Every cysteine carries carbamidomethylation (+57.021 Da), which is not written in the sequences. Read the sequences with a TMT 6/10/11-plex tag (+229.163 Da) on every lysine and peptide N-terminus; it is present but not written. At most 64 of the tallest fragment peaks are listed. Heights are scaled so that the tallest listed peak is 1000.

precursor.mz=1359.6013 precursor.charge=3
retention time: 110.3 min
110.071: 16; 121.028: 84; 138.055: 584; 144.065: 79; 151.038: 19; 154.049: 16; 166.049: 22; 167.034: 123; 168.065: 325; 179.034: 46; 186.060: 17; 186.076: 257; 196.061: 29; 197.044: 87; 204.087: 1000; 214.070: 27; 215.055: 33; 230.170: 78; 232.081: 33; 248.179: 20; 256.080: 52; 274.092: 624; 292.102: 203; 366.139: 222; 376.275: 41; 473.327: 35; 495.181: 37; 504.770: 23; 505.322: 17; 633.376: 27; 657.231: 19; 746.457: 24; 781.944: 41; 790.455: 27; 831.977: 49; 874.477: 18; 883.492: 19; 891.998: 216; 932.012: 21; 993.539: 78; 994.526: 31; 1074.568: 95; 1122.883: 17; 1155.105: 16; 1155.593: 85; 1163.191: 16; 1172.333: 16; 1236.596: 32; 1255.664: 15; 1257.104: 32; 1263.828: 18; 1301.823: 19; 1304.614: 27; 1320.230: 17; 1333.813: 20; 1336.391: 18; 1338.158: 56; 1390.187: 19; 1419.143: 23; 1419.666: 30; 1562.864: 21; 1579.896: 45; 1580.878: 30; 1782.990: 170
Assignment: FN(HexNAc4Hex5NeuAc3)LTEIQEK selected as M+1
Confidence: good
Also possible: -
Modifications: an N-glycan of composition HexNAc4Hex5NeuAc3 on N2; Calculated monoisotopic mass: 4074.7702 Da; Matched intensity: 76%; Bond coverage: 4 of 8; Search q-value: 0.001; Observed mass: 4075.782 Da (M+1 peak)
Peak annotations:
110.071: 16 unknown; 121.028: 84 unknown; 138.055: 584 oxonium HexNAc fragment; 144.065: 79 oxonium HexNAc fragment; 151.038: 19 unknown; 154.049: 16 unknown; 166.049: 22 unknown; 167.034: 123 unknown; 168.065: 325 oxonium HexNAc-2H2O; 179.034: 46 unknown; 186.060: 17 unknown; 186.076: 257 oxonium HexNAc-H2O; 196.061: 29 unknown; 197.044: 87 unknown; 204.087: 1000 oxonium HexNAc; 214.070: 27 unknown; 215.055: 33 unknown; 230.170: 78 cleaved tag; 232.081: 33 unknown; 248.179: 20 unknown; 256.080: 52 unknown; 274.092: 624 oxonium NeuAc-H2O; 292.102: 203 oxonium NeuAc; 366.139: 222 oxonium HexHexNAc; 376.275: 41 y1; 473.327: 35 unknown; 495.181: 37 unknown; 504.770: 23 unknown; 505.322: 17 y2; 633.376: 27 y3; 657.231: 19 oxonium HexHexNAcNeuAc; 746.457: 24 y4; 781.944: 41 unknown; 790.455: 27 Y0^2+; 831.977: 49 unknown; 874.477: 18 unknown; 883.492: 19 unknown; 891.998: 216 Y1^2+; 932.012: 21 unknown; 993.539: 78 Y2^2+; 994.526: 31 unknown; 1074.568: 95 Y3^2+; 1122.883: 17 unknown; 1155.105: 16 unknown; 1155.593: 85 Y4^2+; 1163.191: 16 unknown; 1172.333: 16 unknown; 1236.596: 32 Y5^2+; 1255.664: 15 unknown; 1257.104: 32 unknown; 1263.828: 18 unknown; 1301.823: 19 unknown; 1304.614: 27 unknown; 1320.230: 17 unknown; 1333.813: 20 unknown; 1336.391: 18 unknown; 1338.158: 56 unknown; 1390.187: 19 unknown; 1419.143: 23 unknown; 1419.666: 30 unknown; 1562.864: 21 unknown; 1579.896: 45 Y0; 1580.878: 30 unknown; 1782.990: 170 Y1

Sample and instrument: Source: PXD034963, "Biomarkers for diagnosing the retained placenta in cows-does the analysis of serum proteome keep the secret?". The material is from Bos taurus. Conditions of this sample: material: serum; time: 12-24 h after calving; mixed groups: retained placenta and physiologic puerperium samples plus pooled internal standard. Cleavage enzyme: trypsin. The peptides were measured on Q Exactive.